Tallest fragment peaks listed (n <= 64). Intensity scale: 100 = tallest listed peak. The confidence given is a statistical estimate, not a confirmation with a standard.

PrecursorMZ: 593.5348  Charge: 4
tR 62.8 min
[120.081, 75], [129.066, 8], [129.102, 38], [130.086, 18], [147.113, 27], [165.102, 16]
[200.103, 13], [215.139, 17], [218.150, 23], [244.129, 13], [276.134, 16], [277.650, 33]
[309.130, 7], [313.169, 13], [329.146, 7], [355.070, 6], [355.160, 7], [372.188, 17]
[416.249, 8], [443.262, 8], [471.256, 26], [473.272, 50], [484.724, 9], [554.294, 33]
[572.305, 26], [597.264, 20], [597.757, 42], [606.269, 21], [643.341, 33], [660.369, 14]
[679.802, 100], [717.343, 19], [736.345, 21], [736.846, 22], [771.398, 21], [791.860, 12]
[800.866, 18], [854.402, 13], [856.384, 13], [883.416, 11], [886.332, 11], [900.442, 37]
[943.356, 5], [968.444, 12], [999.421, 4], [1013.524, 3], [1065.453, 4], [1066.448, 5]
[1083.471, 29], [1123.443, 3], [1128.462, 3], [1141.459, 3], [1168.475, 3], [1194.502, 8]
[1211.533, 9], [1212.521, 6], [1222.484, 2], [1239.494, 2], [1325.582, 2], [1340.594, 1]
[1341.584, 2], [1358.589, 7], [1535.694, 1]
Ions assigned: 120.081 is Imm-F; 129.102 is y1-H2O; 130.086 is y1-NH3; 147.113 is y1; 200.103 is int. AQ; 218.150 is y2; 244.129 is b2; 276.134 is int. FQ; 277.650 is b5-H2O++; 313.169 is b6-H2O++; 329.146 is int. AQE; 355.160 is b3-NH3; 372.188 is b3; 416.249 is y4; 443.262 is a4; 471.256 is b4; 473.272 is y5; 484.724 is y9++; 554.294 is b5-H2O; 572.305 is b5; 597.264 is y11-H2O++; 597.757 is y11-NH3++; 606.269 is y11++; 643.341 is b6; 679.802 is y12++; 717.343 is y7; 736.345 is y13++; 736.846 is y13++ isotope; 771.398 is b7; 791.860 is y14-H2O++; 800.866 is y14++; 854.402 is y8; 856.384 is y15-NH3++; 883.416 is b8-NH3; 900.442 is b8; 968.444 is y9; 1013.524 is b9; 1065.453 is y10-H2O; 1066.448 is y10-NH3; 1083.471 is y10; 1194.502 is y11-NH3; 1211.533 is y11; 1340.594 is y12-H2O; 1358.589 is y12
Candidates:
1. KDQVTAQEIFQDNHEDGPTAK, probability 99%
Modifications: none; Elemental formula: C100H155N29O38; Theoretical neutral mass: 2370.1088 Da; Mass error: +0.6 ppm; Intensity explained: 89%; Organism: Homo sapiens

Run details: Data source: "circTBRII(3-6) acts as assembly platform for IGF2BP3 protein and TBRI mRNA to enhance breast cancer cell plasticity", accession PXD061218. Biological source: Homo sapiens. The sample: strain: MDA-MB-231; material: cell lysate; extract: RNA pull-down with biotinylated antisense probe, on-bead tryptic digest. Digested with trypsin. The spectra come from Orbitrap Exploris 480, and fragmentation was by HCD.